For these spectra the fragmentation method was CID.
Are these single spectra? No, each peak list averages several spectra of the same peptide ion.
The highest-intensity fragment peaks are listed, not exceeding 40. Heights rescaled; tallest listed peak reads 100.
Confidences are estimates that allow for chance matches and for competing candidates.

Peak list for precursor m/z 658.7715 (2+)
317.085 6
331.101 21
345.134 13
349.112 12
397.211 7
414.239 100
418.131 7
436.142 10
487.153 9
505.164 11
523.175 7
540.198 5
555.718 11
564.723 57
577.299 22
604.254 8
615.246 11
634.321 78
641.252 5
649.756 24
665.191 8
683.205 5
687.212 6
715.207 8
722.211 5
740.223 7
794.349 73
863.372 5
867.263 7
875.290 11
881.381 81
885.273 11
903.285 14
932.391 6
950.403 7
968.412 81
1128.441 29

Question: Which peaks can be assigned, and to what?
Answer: 331.10 = b_3-H2O+, 349.11 = b_3+, 397.21 = y_4-NH3+, 414.24 = y_4+, 418.13 = b_4-H2O+, 436.14 = b_4+, 505.16 = b_5-H2O+, 523.18 = b_5+, 555.72 = y_10-H2O++, 564.72 = y_10++, 577.30 = y_5+, 615.25 = y_11++, 634.32 = y_6+, 649.76 = precursor-H2O++, 665.19 = b_6-H2O+, 683.21 = b_6+, 722.21 = b_7-H2O+, 740.22 = b_7+, 794.35 = y_7+, 863.37 = y_8-H2O+, 875.29 = a_8+, 881.38 = y_8+, 885.27 = b_8-H2O+, 903.29 = b_8+, 950.40 = y_9-H2O+, 968.41 = y_9+, 1128.44 = y_10+

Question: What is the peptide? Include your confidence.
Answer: STC(+57.02)SSC(+57.02)GYPAAR, 0.99